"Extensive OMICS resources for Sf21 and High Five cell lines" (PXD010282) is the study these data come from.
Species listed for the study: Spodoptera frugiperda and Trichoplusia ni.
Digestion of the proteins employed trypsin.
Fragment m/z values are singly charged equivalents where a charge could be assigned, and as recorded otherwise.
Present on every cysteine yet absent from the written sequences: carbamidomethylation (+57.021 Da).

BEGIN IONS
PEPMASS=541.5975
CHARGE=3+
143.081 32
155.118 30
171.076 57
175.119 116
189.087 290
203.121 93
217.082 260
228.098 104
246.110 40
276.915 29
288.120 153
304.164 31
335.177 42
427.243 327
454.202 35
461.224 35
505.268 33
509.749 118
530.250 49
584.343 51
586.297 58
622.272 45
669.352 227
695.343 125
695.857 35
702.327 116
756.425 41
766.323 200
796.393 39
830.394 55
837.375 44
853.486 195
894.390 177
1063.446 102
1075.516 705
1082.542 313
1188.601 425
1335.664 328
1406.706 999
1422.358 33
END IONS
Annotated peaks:
y12	1406.706
y9	1075.516
y10	1188.601
y11	1335.664
a2	189.087
b2	217.082
y5	669.352
b3	288.120
y12-17^2+	695.343
y8^2+	509.749
y1	175.119
y10-17^2+	586.297
y5^2+	335.177
y7^2+	461.224
Peptide candidates:
1) SEAFLGPHDHSNRR - 0.99
Modified residues: none
Elemental formula: C68H103N25O22
Mass error: -0.2 ppm
Matched intensity: 63%
Bond coverage: 8 of 13
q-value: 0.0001
Order not fixed by the main ion series: S1-E2, H8-D9, H10-R13